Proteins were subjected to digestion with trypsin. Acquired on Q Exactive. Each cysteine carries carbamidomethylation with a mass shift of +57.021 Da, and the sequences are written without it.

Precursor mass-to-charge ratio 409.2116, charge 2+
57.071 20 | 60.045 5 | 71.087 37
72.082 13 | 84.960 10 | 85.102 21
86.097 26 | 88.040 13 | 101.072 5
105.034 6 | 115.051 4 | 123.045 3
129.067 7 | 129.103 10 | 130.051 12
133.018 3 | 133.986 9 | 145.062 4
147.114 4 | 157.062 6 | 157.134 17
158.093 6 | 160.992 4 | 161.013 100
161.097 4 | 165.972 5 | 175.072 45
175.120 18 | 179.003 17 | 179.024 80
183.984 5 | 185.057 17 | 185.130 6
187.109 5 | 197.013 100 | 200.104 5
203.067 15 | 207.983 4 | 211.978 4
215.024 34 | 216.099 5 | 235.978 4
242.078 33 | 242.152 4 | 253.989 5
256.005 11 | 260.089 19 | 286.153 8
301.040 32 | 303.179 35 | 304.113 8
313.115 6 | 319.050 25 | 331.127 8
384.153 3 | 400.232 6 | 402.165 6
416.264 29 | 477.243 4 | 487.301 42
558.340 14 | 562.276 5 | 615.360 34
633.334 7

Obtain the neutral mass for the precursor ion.
In daltons, 816.409, from (m/z − 1.00728) × 2.

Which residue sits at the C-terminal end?
Arginine (R).

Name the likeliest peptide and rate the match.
{"DSGAAIGAR": 0.99}

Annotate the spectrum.
60.045 = immonium S, 86.097 = immonium L/I, 88.040 = a1, 158.093 = y1-NH3, 175.072 = a2, 175.120 = y1, 185.057 = b2-H2O, 200.104 = int. GAA, 203.067 = b2, 216.099 = int. SGA, 242.078 = b3-H2O, 242.152 = int. AIG, 260.089 = b3, 286.153 = y3-NH3, 303.179 = y3, 313.115 = b4-H2O, 331.127 = b4, 384.153 = b5-H2O, 402.165 = b5, 416.264 = y4, 487.301 = y5, 558.340 = y6, 615.360 = y7

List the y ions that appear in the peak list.
y1, y3, y4, y5, y6 and y7.

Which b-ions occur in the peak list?
b2, b3, b4 and b5.

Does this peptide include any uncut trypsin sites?
No.

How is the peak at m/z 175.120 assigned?
The peak at m/z 175.120 comes from y1, that is, the last residue (R), charge 1+.